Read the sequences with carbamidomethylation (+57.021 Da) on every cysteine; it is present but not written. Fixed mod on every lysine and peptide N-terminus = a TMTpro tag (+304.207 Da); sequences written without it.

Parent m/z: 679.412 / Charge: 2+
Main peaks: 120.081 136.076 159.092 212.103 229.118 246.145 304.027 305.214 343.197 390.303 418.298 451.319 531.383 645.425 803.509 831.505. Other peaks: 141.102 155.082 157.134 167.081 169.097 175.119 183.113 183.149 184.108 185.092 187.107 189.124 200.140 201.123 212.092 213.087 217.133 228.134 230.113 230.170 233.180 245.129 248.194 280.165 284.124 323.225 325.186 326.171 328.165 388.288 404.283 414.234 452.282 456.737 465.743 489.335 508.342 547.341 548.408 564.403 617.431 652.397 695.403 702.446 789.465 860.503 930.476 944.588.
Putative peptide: ILNWIAPNL
Assignment confidence: 0.99
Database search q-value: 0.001; Protein match: Mitochondrial carnitine/acylcarnitine carrier protein (Slc25a20, P97521); Residues: 293-301; Organism: Rattus norvegicus; Measured neutral mass: 1356.809 Da
Interpreted peaks: internal-AP-CO = 141.102; imm(W) = 159.092; internal-AP = 169.097; internal-PN-CO = 184.108; internal-PN = 212.103; y2-H2O+ = 228.134; y2-NH3+ = 229.118; y2+ = 246.145; intact tag = 305.214; y3-H2O+ = 325.186; y3-NH3+ = 326.171; y3+ = 343.197; a1+ = 390.303; y4+ = 414.234; b1+ = 418.298; b2+ = 531.383; a3+ = 617.431; b3+ = 645.425; a4+ = 803.509; b4+ = 831.505; b5+ = 944.588

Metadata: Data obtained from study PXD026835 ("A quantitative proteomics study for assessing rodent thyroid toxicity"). Species sampled: Rattus norvegicus. Sample conditions: strain: Wistar (RjHan:WI), male; material: liver; fraction: 1. The digestion used trypsin. The mass spectrometer used was Q Exactive HF, with HCD as the fragmentation method.